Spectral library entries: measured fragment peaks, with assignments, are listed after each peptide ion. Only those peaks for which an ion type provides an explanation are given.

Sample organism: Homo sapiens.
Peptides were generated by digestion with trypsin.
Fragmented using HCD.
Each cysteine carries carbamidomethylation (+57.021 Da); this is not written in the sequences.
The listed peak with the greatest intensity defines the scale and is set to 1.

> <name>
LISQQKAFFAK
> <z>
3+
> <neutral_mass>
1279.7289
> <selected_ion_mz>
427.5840
          m/z    Intensität     Zuordnung
-----------------------------------------
      101.071         0.117    Q immonium
      120.081         0.795    F immonium
      129.102         1.000        y1-H2O
      130.086         0.305        y1-NH3
      147.113         0.287            y1
      183.113         0.054          y3++
      199.181         0.292            a2
      200.139         0.045        y2-H2O
      201.123         0.119        y2-NH3
      218.150         0.107            y2
      344.157         0.044      int(SQQ)
      365.221         0.064            y3
      366.179         0.051      int(AFF)
      475.266         0.038     int(QKAF)
      512.286         0.064            y4
      583.322         0.102            y5
      711.416         0.073            y6
      822.450         0.042        y7-NH3
Estimated probability: 99%

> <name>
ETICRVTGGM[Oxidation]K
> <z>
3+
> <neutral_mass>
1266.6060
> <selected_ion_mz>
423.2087
          m/z    Intensität     Zuordnung
-----------------------------------------
      102.055         0.102            a1
      129.102         0.488        y1-H2O
      130.086         0.207        y1-NH3
      131.081         0.130    int(TG-CO)
      133.043         0.204 C(cam) immonium
      147.112         0.320            y1
      159.076         0.134       int(TG)
      203.102         0.072            a2
      213.086         0.155        b2-H2O
      230.149         0.070      y2-CH4SO
      317.138         0.088       int(CR)
      326.173         0.049        b3-H2O
      344.192         0.267      y4-CH4SO
      346.510         0.051         y9+++
      350.707         0.245    y7-CH4SO++
      351.168         0.049            y3
      382.707         0.306          y7++
      408.189         0.222            y4
      430.723         1.000    y8-CH4SO++
      445.239         0.267      y5-CH4SO
      453.717         0.075      y8-H2O++
      462.722         0.941          y8++
      487.264         0.439    y9-CH4SO++
      509.236         0.176            y5
      519.263         0.310          y9++
      642.301         0.184        b5-H2O
Estimated probability: 99%

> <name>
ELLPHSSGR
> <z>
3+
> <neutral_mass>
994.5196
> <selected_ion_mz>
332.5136
          m/z    Intensität     Zuordnung
-----------------------------------------
      102.055         0.054            a1
      110.071         0.346    H immonium
      112.087         0.019 R-NH3 immonium
      158.092         0.030        y1-NH3
      175.119         0.081            y1
      183.149         0.065    int(LP-CO)
      207.124         0.097    int(PH-CO)
      211.143         0.041       int(LP)
      215.116         0.015        y2-NH3
      215.139         0.109            a2
      225.098         0.040       int(HS)
      225.123         0.068        b2-H2O
      232.139         0.012            y2
      235.118         0.408       int(PH)
      263.130         0.258      y5-H2O++
      272.135         1.000          y5++
      311.656         0.181      y6-H2O++
      319.172         0.104            y3
      320.661         0.858          y6++
      368.197         0.016      y7-H2O++
      377.202         0.085          y7++
      388.192         0.062        y4-H2O
      389.174         0.013        y4-NH3
      406.203         0.799            y4
      525.249         0.045        y5-H2O
      543.262         0.382            y5
      640.315         0.080            y6
Estimated probability: 99%